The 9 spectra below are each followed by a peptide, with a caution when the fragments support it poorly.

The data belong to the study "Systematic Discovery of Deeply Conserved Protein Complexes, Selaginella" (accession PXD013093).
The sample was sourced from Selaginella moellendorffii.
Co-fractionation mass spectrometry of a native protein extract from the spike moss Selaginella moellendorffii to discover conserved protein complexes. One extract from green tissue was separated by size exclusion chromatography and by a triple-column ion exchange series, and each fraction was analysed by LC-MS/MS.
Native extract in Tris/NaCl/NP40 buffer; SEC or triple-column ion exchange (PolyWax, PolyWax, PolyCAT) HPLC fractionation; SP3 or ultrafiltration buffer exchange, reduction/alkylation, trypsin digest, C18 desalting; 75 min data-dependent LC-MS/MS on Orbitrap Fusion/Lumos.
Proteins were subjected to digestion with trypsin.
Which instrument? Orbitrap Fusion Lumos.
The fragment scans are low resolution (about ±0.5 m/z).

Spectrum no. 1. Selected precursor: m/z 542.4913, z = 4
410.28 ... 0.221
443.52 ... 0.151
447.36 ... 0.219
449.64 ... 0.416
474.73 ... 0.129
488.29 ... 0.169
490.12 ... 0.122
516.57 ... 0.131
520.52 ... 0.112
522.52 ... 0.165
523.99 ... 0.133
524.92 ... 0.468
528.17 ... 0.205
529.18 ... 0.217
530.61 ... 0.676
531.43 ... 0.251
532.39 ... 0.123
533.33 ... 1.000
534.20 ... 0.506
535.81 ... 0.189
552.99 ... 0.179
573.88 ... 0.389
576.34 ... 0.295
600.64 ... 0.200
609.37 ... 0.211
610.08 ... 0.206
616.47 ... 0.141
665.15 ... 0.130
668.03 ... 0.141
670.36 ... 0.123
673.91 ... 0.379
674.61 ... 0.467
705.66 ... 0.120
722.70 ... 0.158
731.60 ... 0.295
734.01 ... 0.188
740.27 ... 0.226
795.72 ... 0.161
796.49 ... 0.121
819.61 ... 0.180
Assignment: EKEESKDEELEDQEQGDK at M+2 99%
Modified residues: none; Elemental formula: C86H137N23O42; Backbone bonds with an ion: 5 of 17; Organism: Selaginella moellendorffii; Observed mass: 2165.936 Da (M+2 peak)
What each peak is:
447.36 → y4
576.34 → y5
819.61 → y7
552.99 → b9++
609.37 → b10++
795.72 → b13++
573.88 → b14+++
673.91 → b11++ or b17+++
731.60 → b6 or b12++

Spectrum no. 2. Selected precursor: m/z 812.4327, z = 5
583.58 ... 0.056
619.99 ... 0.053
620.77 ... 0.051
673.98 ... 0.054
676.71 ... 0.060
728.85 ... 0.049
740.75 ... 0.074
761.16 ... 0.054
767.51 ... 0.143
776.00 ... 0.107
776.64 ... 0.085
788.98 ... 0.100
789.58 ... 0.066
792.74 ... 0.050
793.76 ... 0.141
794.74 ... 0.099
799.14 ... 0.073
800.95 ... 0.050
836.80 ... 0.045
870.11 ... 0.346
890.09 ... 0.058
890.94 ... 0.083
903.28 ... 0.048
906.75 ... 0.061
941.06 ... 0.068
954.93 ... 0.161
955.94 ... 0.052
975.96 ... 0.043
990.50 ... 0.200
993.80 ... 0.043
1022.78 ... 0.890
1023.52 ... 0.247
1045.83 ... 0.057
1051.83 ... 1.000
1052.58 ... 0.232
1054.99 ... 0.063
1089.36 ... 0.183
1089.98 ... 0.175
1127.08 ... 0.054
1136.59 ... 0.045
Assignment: NSKPGVPLISPPPHHDIYSIEDLAQLIFDLHQVNPR at M+1 75%; NSKPGVPLISPPPHHDIYSIEDLAQLIFDLHQVN[Deamidated]PR 5%
Observed mass: 4057.127 Da (M+1 peak)
What each peak is (top candidate):
776.00 → y13++

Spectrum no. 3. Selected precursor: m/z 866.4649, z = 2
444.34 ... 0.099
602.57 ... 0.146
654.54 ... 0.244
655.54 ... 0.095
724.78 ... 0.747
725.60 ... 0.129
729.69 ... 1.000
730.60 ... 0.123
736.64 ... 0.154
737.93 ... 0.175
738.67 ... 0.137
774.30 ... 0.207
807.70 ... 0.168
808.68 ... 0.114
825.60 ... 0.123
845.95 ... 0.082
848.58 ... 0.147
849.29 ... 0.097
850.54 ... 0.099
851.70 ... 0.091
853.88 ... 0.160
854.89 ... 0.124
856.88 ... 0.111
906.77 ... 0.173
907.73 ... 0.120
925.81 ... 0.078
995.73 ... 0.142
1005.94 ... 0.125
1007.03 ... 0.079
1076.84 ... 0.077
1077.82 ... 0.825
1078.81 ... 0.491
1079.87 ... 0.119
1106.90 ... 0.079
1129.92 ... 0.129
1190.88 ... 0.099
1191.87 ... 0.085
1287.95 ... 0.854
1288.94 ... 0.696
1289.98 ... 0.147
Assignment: VIEAGAN[Deamidated]AVVAGSAVFGAK 35%; VIEAGANAVVAGSAVFGAK at M+1 20%
Observed mass: 1730.915 Da
What each peak is (top candidate):
736.64 → y8
807.70 → y9
906.77 → y10
1005.94 → y11
1076.84 → y12
925.81 → b10
1007.03 → y11 M+1

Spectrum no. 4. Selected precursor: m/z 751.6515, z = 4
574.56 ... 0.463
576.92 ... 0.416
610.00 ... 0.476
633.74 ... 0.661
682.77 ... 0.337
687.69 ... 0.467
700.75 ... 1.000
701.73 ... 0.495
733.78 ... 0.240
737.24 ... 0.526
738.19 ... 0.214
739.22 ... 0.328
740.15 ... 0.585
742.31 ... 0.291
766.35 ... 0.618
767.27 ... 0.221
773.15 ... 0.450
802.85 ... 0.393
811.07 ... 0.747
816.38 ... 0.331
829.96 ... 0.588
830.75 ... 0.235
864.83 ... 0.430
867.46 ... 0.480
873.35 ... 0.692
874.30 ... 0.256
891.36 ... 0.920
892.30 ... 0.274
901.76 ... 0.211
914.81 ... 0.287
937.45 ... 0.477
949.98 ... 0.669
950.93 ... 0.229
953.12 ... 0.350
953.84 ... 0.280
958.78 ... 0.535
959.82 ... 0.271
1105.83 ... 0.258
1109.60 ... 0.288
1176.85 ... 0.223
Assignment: RVEHLDPGKVPEN[Deamidated]NAAVAFGDVLGLAWK 45%; R[Deamidated]VEHLDPGKVPENNAAVAFGDVLGLAWK 20%; RVEHLDPGKVPENN[Deamidated]AAVAFGDVLGLAWK 15%
Observed mass: 3002.577 Da
What each peak is (top candidate):
574.56 → y5
687.69 → y6
901.76 → y8
958.78 → y9
1105.83 → y10
1176.85 → y11
937.45 → y18++
737.24 → b13++
914.81 → b17++
1109.60 → b21++
811.07 → b23+++
949.98 → b18++ or y27+++
959.82 → y9 M+1

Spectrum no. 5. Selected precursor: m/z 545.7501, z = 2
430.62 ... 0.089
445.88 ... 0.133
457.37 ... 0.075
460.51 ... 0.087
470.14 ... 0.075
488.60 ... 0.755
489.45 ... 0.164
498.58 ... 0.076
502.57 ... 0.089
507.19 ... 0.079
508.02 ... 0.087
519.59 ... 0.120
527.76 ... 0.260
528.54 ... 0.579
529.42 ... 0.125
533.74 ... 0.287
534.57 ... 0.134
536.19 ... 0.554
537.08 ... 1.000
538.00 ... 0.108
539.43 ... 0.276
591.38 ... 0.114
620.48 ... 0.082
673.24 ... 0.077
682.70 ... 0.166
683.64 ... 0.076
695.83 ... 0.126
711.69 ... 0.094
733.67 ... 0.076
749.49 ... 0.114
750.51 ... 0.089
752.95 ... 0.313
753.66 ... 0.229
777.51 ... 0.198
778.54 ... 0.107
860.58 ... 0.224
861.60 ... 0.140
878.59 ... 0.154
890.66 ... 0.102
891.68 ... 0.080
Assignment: NPEEYYFK at M+1 98%
Modified residues: none; Elemental formula: C52H68N10O16; Backbone bonds with an ion: 5 of 7; Observed mass: 1089.486 Da (M+1 peak)
What each peak is:
457.37 → y3
620.48 → y4
749.49 → y5
878.59 → y6
488.60 → y7++
470.14 → b4
536.19 → prec-H2O++
537.08 → prec-NH3++

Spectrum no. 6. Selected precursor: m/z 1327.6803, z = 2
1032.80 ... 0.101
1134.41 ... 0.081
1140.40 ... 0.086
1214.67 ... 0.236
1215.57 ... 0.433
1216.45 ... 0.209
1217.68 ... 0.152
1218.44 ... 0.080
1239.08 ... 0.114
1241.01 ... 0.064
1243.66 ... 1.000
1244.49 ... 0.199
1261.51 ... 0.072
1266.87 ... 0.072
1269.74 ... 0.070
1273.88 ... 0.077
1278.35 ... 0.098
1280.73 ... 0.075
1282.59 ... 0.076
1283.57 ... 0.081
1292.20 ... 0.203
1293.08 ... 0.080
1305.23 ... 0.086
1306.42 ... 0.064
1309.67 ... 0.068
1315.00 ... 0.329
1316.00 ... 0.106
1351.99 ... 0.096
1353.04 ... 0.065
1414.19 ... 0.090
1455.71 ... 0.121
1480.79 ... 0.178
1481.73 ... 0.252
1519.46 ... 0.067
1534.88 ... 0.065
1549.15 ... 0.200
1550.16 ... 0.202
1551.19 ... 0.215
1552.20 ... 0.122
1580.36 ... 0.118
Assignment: APPPTGPAGFFAEVPANPAFIDGVASR at M+1 45%
Observed mass: 2653.346 Da (M+1 peak)
What each peak is:
1032.80 → y10
1315.00 → y13
1414.19 → y14
1241.01 → b13
1316.00 → y13 M+1

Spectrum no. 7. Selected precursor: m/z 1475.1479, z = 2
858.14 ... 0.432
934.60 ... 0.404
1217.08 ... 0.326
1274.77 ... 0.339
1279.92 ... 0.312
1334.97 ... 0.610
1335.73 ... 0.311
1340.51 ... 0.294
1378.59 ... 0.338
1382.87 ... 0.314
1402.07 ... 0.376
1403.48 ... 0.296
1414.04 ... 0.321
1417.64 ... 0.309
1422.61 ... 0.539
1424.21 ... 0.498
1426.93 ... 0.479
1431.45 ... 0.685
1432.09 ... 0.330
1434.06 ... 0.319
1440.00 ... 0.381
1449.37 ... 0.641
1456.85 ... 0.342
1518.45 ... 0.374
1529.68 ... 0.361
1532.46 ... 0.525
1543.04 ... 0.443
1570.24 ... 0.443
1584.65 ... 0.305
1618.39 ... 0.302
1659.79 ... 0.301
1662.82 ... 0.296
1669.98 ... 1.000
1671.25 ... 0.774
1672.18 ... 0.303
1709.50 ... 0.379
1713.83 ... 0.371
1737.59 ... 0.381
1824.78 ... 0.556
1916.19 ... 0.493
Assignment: DKGEEFEVVFVSADNDEDAFEEYHK at M+1 55%
Observed mass: 2948.281 Da (M+1 peak)
What each peak is:
1669.98 → y14
1916.19 → y16
934.60 → b8
1279.92 → b11

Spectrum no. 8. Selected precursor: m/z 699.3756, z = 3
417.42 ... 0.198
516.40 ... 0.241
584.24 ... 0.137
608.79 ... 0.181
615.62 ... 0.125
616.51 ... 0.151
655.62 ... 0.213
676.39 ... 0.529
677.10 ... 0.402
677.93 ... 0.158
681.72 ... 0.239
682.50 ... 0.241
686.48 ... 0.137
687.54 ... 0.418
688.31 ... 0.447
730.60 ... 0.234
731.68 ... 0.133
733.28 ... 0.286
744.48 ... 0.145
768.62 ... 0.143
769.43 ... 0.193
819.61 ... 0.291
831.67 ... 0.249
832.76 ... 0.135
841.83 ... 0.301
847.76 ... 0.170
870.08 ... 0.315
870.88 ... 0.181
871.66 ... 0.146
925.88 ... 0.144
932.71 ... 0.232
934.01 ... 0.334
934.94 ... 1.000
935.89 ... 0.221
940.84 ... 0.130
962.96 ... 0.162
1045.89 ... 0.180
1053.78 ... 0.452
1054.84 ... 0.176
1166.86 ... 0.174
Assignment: SGKAEVGDSSGRMVVNFLLK at M+2 35%
Observed mass: 2095.105 Da (M+2 peak)
What each peak is:
744.48 → b8
681.72 → b14++
733.28 → y6 or y13++

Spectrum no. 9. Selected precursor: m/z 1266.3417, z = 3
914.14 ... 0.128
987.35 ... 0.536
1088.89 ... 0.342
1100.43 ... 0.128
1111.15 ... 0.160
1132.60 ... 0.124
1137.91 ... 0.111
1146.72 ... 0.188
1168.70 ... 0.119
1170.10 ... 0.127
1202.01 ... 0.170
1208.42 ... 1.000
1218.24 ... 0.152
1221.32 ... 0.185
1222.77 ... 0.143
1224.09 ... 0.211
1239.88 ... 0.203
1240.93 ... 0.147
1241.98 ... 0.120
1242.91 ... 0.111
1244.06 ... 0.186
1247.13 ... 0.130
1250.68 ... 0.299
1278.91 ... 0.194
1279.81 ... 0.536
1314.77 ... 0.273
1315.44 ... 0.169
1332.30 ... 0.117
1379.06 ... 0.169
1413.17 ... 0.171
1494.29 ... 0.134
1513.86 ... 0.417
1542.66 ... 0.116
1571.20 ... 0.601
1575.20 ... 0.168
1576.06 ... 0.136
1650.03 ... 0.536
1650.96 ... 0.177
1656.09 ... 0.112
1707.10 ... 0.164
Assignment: not identified
Observed mass: 3796.003 Da